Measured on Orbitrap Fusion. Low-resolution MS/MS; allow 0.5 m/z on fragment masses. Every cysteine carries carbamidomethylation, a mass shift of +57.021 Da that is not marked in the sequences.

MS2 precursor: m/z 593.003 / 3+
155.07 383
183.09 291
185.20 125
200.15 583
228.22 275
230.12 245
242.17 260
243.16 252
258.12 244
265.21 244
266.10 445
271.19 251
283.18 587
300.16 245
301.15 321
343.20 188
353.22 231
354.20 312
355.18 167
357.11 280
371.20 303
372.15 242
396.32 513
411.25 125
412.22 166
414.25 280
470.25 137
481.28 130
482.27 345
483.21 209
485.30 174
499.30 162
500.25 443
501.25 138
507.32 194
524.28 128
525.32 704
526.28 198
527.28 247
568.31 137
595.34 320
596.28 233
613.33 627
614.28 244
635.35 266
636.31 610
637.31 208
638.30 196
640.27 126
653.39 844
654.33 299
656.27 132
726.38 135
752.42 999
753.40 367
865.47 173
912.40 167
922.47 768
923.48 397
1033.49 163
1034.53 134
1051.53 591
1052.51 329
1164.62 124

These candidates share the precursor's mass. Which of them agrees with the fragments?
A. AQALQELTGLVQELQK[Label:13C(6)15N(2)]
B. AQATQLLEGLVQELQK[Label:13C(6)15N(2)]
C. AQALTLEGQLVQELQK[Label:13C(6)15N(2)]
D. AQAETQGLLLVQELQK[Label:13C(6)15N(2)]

Which one? B, AQATQLLEGLVQELQK[Label:13C(6)15N(2)]. b and y ions matched: 11 for A, 17 for B, 12 for C and 11 for D.

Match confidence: firm
Fragment annotation: 155.07 = y1 +K[Label:13C(6)15N(2)], 283.18 = y2 +Q, 396.32 = y3 +L, 525.32 = y4 +E, 653.39 = y5 +Q, 752.42 = y6 +V, 865.47 = y7 +L, 922.47 = y8 +G, 1051.53 = y9 +E, 1164.62 = y10 +L, 200.15 = b2 +AQ, 271.19 = b3 +A, 500.25 = b5 +TQ, 613.33 = b6 +L, 726.38 = b7 +L, 912.40 = b9 +EG, 265.21 = y2-18, 507.32 = y4-18, 635.35 = y5-18, 636.31 = y5-17, 183.09 = b2-17, 354.20 = b4-18, 482.27 = b5-18, 595.34 = b6-18, 501.25 = b5 M+1, 614.28 = b6 M+1, 637.31 = y5-17 M+1, 654.33 = y5 M+1, 753.40 = y6 M+1, 923.48 = y8 M+1, 1052.51 = y9 M+1